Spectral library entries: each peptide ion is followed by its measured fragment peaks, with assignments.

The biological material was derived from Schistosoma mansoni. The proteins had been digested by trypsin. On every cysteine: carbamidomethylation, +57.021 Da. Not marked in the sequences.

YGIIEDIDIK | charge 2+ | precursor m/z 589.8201
mz=86.097, int=100, assignment=imm(L/I)
mz=136.076, int=40, assignment=imm(Y)
mz=845.461, int=27, assignment=y7
mz=110.072, int=19
mz=129.102, int=19, assignment=y1-18
mz=120.081, int=18
mz=288.203, int=17
mz=732.378, int=14, assignment=y6
mz=221.092, int=11, assignment=b2
mz=175.119, int=10
mz=260.197, int=10, assignment=y2
mz=1015.567, int=10, assignment=y9
mz=84.081, int=9, assignment=imm(K-17)
mz=147.113, int=8, assignment=y1
mz=473.185, int=8, assignment=int EDID
mz=586.273, int=7
mz=603.338, int=7, assignment=y5
mz=199.181, int=6
mz=246.156, int=6
mz=358.162, int=6, assignment=int IED
mz=375.224, int=6, assignment=y3
mz=488.309, int=5, assignment=y4
mz=198.314, int=5
mz=229.118, int=5, assignment=int DI
mz=334.176, int=5, assignment=b3
mz=201.123, int=4, assignment=int DI-28
mz=130.086, int=4, assignment=y1-17
mz=84.044, int=4, assignment=imm(E-18)
mz=398.027, int=4
mz=91.055, int=4
mz=169.134, int=4
mz=87.056, int=3
mz=173.129, int=3
mz=197.128, int=3
mz=958.543, int=3, assignment=y8
mz=781.348, int=3
mz=88.040, int=3, assignment=imm(D)
mz=215.139, int=3, assignment=int IE-28
mz=317.176, int=2
mz=455.178, int=2
mz=243.134, int=2, assignment=int IE
mz=286.140, int=2
mz=217.134, int=2
mz=158.092, int=2
mz=101.071, int=2
mz=714.367, int=2, assignment=y6-18
mz=932.491, int=2
mz=193.097, int=2, assignment=a2
mz=951.451, int=2
mz=102.055, int=2, assignment=imm(E)
mz=938.516, int=2
mz=143.118, int=2
mz=702.427, int=2
mz=300.155, int=2
mz=927.896, int=2
mz=219.149, int=2
mz=849.510, int=2
mz=935.469, int=2
mz=666.319, int=2
mz=245.129, int=2
mz=183.149, int=2
mz=183.113, int=2
mz=211.108, int=2
mz=219.116, int=2
Match confidence: very high

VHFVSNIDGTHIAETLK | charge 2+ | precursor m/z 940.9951
mz=237.134, int=100, assignment=b2
mz=384.202, int=95, assignment=b3
mz=166.061, int=29
mz=220.108, int=25
mz=969.533, int=22, assignment=y9
mz=136.076, int=21
mz=175.119, int=21
mz=1605.798, int=18
mz=1644.853, int=17, assignment=y15
mz=1398.725, int=17, assignment=y13
mz=561.324, int=16, assignment=y5
mz=209.139, int=16, assignment=a2
mz=1604.795, int=15
mz=366.191, int=15, assignment=b3-18
mz=1084.552, int=15, assignment=y10
mz=1410.726, int=15
mz=1498.795, int=13, assignment=y14 iso1
mz=147.113, int=12, assignment=y1
mz=253.129, int=12
mz=971.461, int=12
mz=138.055, int=12
mz=285.135, int=9, assignment=int HF
mz=483.275, int=9, assignment=b4
mz=811.461, int=9, assignment=y7
mz=725.321, int=9
mz=359.170, int=9
mz=611.295, int=9
mz=674.406, int=9, assignment=y6
mz=1311.674, int=8, assignment=y12
mz=838.410, int=8
mz=257.140, int=8, assignment=int HF-28
mz=235.120, int=7
mz=1497.782, int=7, assignment=y14
mz=1271.541, int=7
mz=1401.641, int=7
mz=311.145, int=7
mz=1400.703, int=7
mz=261.123, int=7
mz=197.128, int=6
mz=1327.633, int=6
mz=1008.514, int=6
mz=955.433, int=6
mz=244.165, int=6
mz=276.134, int=6
mz=165.102, int=6
mz=233.128, int=6
mz=201.124, int=6
mz=130.087, int=6, assignment=y1-17
mz=937.468, int=6
mz=663.308, int=6
mz=164.118, int=6
mz=193.097, int=6
mz=593.339, int=6
mz=1385.618, int=6
mz=451.232, int=5
mz=1070.488, int=5
mz=411.162, int=5, assignment=int DGTH
mz=403.157, int=5
mz=361.244, int=5, assignment=y3
mz=1184.506, int=5
mz=493.205, int=5
mz=524.244, int=5
mz=288.202, int=5
mz=797.443, int=5
Match confidence: very high